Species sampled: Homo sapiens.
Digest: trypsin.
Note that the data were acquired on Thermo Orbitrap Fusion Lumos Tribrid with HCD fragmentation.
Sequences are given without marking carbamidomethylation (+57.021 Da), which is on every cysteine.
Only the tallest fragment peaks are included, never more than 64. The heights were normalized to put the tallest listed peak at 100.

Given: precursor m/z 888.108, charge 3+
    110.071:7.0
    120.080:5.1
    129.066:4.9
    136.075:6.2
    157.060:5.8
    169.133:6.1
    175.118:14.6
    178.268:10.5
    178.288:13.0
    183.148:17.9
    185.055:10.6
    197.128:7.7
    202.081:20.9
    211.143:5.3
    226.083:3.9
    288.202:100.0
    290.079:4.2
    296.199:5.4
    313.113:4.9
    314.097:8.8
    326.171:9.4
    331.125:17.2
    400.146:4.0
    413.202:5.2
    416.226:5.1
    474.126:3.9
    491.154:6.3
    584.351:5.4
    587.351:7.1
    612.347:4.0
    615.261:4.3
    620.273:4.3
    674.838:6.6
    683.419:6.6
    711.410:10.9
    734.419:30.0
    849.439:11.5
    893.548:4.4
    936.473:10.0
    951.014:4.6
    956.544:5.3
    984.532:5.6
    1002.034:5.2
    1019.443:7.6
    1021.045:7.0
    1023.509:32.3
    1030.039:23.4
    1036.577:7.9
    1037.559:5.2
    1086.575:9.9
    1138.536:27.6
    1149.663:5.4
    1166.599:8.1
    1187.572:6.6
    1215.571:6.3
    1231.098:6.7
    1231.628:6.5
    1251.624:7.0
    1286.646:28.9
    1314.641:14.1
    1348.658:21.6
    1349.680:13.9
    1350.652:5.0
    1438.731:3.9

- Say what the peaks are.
  imm(F) = 120.080, int. PV-CO = 169.133, y1 = 175.118, int. PI-CO = 183.148, b2-NH3 = 185.055, int. PV = 197.128, b2 = 202.081, int. PI = 211.143, y2 = 288.202, int. EC = 290.079, b3-H2O = 313.113, b3-NH3 = 314.097, int. PID = 326.171, b3 = 331.125, int. PIDS = 413.202, y7-H2O^2 = 416.226, b4-NH3 = 474.126, b4 = 491.154, y5 = 587.351, int. PIDSSD = 615.261, y12^2 = 674.838, y6 = 734.419, y7 = 849.439, y8 = 936.473, y17^2 = 951.014, b9 = 1019.443, y19-H2O^2 = 1021.045, y9 = 1023.509, y19^2 = 1030.039, y20^2 = 1086.575, y10 = 1138.536, y21^2 = 1166.599, a11 = 1187.572, b11 = 1215.571, y11 = 1251.624, a12 = 1286.646, b12 = 1314.641, y12 = 1348.658

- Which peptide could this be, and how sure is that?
  SNECLGTTRPVVPIDSSDFALDIR [99%]

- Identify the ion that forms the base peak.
  The signal at m/z 288.202 is annotated y2: the last 2 residues (IR), charge 1+.

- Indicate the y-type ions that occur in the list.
  y1, y2, y5, y6, y7, y8, y9, y10, y11, y12, y17, y19, y20 and y21.

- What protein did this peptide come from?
  Peptidyl-glycine alpha-amidating monooxygenase (PAM, P19021), residues 39 to 62.